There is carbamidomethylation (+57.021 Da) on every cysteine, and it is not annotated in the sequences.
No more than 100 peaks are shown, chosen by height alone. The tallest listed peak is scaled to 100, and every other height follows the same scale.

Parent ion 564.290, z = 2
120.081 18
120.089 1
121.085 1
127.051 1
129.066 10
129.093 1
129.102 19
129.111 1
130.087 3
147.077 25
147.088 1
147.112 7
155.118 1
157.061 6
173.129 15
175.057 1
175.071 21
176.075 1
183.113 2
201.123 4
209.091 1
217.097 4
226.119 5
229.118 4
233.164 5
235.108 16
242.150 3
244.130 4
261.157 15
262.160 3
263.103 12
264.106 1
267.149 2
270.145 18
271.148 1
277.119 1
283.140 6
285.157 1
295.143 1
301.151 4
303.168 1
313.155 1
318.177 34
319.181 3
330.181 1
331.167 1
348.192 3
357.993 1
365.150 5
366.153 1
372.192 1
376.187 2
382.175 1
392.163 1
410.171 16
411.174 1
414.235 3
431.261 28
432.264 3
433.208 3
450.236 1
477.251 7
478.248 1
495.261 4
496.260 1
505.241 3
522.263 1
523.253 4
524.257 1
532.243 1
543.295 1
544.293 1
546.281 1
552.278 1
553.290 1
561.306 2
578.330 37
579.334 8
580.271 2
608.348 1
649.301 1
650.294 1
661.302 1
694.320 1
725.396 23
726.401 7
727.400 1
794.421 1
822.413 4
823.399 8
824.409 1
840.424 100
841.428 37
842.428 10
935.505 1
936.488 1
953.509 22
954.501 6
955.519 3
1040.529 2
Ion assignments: y1 +K (147.11) | y2 +N (261.16) | y3 +G (318.18) | y4 +L (431.26) | y5 +F (578.33) | y6 +F (725.40) | y7 +N(+0.98) (840.42) | y8 +L (953.51) | b2 +SS (175.07) | y1-H2O (129.10) | y1-NH3 (130.09) | y2-NH3 (244.13) | y3-NH3 (301.15) | y4-NH3 (414.24) | y5-NH3 (561.31) | y7-NH3 (823.40) | y8-NH3 (936.49) | b2-H2O (157.06) | b3-H2O (270.15) | b5-H2O (532.24) | a2 (147.08) | internal SL-CO (173.13) | internal SL-H2O (183.11) | internal SL (201.12) | internal LN(+0.98) (229.12) | internal N(+0.98)F-CO (235.11) | internal N(+0.98)F (263.10) | internal FF-CO (267.15) | internal LGN (285.16) | internal FF (295.14) | internal LN(+0.98)F (376.19) | internal N(+0.98)FF (410.17) | internal LN(+0.98)FF (523.25) | imm. F (120.08) | imm. F isotope (121.09) | b2 isotope (176.08) | y2 isotope (262.16) | internal N(+0.98)F isotope (264.11) | b3-H2O isotope (271.15) | y3 isotope (319.18) | internal N(+0.98)FF isotope (411.17) | y4 isotope (432.26) | internal LN(+0.98)FF isotope (524.26) | y5 isotope (579.33) | y6 isotope (726.40) | y6 2nd isotope (727.40) | y7-NH3 isotope (824.41) | y7 isotope (841.43) | y7 2nd isotope (842.43)
Peptide call: SSLN(+0.98)FFLGNK (99%)
PTMs: deamidation on N4
Elemental formula: C52H78N12O16
Calculated mass: 1126.5659 Da
Intensity explained: 84%
Bonds covered: 8 of 9
Protein's organism: Homo sapiens
Precursor neutral mass: 1126.565 Da
Residues whose order the peaks leave open: none

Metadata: Material from Homo sapiens was analysed. Enzymatic digestion was performed using trypsin. Precursor fragmentation: HCD.